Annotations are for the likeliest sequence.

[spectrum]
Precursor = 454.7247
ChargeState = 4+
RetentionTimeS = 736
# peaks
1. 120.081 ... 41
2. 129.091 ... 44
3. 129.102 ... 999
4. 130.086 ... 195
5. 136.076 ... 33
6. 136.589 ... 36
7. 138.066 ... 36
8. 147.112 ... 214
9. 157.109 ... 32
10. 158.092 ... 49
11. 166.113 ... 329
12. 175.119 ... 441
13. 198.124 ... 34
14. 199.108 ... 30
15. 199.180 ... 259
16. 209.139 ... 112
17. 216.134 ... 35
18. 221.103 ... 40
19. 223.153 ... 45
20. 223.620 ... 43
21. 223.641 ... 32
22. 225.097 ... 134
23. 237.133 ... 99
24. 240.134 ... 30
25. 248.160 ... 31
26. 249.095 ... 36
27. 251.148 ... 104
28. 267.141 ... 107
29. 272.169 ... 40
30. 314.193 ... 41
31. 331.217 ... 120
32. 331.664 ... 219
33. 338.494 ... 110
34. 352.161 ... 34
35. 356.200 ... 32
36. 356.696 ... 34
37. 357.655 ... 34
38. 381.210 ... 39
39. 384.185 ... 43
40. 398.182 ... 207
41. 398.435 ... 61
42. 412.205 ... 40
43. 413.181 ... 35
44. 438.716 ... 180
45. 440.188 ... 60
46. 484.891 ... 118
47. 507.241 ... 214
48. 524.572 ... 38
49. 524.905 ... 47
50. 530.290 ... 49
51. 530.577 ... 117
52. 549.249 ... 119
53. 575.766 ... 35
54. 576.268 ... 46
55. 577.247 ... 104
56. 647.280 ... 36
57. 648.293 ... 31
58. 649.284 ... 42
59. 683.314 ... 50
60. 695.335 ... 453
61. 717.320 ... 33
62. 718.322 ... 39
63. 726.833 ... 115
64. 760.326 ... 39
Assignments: 175.119 (y1 +R); 331.217 (y2 +R); 166.113 (y2^2); 267.141 (y4^2 +SD); 331.664 (y5^2 +E); 438.716 (y7^2 +VD); 507.241 (y8^2 +H); 338.494 (y8^3); 575.766 (y9^2 +H); 384.185 (y9^3); 683.314 (y11^2 +SQ); 726.833 (y12^2 +S); 484.891 (y12^3); 530.577 (y13^3 +H); 398.182 (y13^4); 157.109 (y1-H2O); 158.092 (y1-NH3); 314.193 (y2-NH3); 760.326 (y6-NH3); 718.322 (y12-NH3^2); 199.180 (a2); 352.161 (internal HVD); 440.188 (internal HSSQ); 398.435 (y13^4 M+1); 576.268 (y9^2 M+1)
Call: LIHSSQHHVDESDRR (confidence 99%)
Mods: none
Monoisotopic mass: 1814.8772 Da
Precursor mass error: -4.1 ppm
Share of listed intensity explained: 46%
Neutral mass: 1814.870 Da

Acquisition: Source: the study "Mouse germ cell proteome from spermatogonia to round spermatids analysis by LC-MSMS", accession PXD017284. The sample analysed here came from Mus musculus. Sample details: material: male germ cells; time: round spermatids; fraction: fraction 1. The peptides result from digestion with trypsin. The fragmentation method was HCD, and the measurements were made on Q Exactive HF.